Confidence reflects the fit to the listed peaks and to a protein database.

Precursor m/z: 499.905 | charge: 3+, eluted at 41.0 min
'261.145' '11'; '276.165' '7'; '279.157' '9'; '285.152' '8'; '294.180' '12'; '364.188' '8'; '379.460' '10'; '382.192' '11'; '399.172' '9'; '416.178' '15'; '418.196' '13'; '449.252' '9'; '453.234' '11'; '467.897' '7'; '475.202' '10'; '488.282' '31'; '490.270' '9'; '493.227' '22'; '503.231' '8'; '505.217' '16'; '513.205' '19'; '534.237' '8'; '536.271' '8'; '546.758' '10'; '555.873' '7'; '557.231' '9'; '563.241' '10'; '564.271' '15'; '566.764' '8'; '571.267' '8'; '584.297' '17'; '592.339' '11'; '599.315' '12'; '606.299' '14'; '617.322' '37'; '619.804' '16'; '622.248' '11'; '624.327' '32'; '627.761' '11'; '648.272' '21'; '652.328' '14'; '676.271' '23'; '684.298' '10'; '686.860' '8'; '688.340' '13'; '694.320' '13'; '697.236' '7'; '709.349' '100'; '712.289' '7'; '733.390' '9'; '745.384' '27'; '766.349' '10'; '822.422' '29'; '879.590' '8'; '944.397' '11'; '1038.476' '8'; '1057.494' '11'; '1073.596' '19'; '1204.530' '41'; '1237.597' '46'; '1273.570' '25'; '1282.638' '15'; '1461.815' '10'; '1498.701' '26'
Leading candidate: M(+15.99)LHDYIGDKDFK (prob. 99%)
Modified residues: oxidation on M1 | Molecular formula: C67H100N16O21S | Monoisotopic mass: 1496.6970 Da | Bonds covered: 6 of 11 | Neutral mass: 1496.693 Da | Residues whose order the peaks leave open: M1-L2, H3-D4, D8-D10, F11-K12
Fragment matches: 294.180 is y2+ | 652.328 is y5+ | 709.349 is y6+ | 822.422 is y7+ | 1237.597 is y10+ | 513.205 is b4+ | 676.271 is b5+ | 1204.530 is b10+ | 416.178 is int GDKD

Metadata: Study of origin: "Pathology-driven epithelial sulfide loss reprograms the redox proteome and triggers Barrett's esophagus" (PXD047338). Material from Homo sapiens was analysed. Sample conditions: material: esophageal biopsy. Digestion: trypsin. MS used: timsTOF Pro 2.